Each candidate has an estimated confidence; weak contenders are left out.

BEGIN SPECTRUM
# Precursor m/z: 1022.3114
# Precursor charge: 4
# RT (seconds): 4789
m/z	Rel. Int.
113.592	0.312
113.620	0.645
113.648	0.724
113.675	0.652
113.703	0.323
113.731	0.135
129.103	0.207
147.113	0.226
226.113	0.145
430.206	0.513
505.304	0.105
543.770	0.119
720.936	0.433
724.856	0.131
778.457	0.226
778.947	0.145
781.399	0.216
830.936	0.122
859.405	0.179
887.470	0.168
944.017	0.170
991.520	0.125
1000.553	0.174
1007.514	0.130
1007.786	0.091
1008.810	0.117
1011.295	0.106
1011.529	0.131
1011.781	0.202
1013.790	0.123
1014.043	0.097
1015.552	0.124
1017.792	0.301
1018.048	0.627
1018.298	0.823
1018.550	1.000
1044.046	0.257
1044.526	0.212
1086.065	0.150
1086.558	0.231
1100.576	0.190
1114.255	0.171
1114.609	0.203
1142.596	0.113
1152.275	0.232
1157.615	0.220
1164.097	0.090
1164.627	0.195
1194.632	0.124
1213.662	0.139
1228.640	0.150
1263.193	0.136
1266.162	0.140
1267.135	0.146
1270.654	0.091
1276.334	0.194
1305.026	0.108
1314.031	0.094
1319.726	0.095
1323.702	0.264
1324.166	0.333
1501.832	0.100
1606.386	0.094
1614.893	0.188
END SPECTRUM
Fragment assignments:
  129.103 y1-H2O
  147.113 y1
  430.206 b8++
  505.304 y5
  543.770 b10++
  720.936 y14++
  724.856 b13++
  778.457 y15++
  781.399 b14++
  830.936 b15++
  859.405 b8
  887.470 b16++
  944.017 b17++
  991.520 b28+++
  1000.553 b18++
  1017.792 p-H2O++++
  1018.048 p-NH3++++
  1018.298 p-NH3++++ 13C
  1018.550 p-NH3++++ 13C2
  1044.046 y21++
  1100.576 y22++
  1114.255 b32+++
  1194.632 b34+++
  1213.662 y24++
  1263.193 y25++
  1266.162 b24++
  1276.334 b37+++
  1314.031 b38+++
  1319.726 y26++
Top candidate: SAGSRREDQVPQHLVLLLGGSSQDDIGRPATVLQTSGIK - 90%
Mods: none
Calculated monoisotopic mass: 4085.1618 Da
Error: +13.4 ppm
Intensity explained: 50%
Bonds covered: 15 of 38
Protein: Collagen alpha-3(VI) chain isoform X2 (COL6A3, A0A6J0UD58)
Location: 1535-1573
Measured neutral mass: 4085.216 Da

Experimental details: The study's record names Anolis carolinensis and Pogona vitticeps. Recorded for this sample: material: back skin. Protease used: trypsin. The measurements used Orbitrap Exploris 480 as the mass spectrometer and HCD for fragmentation.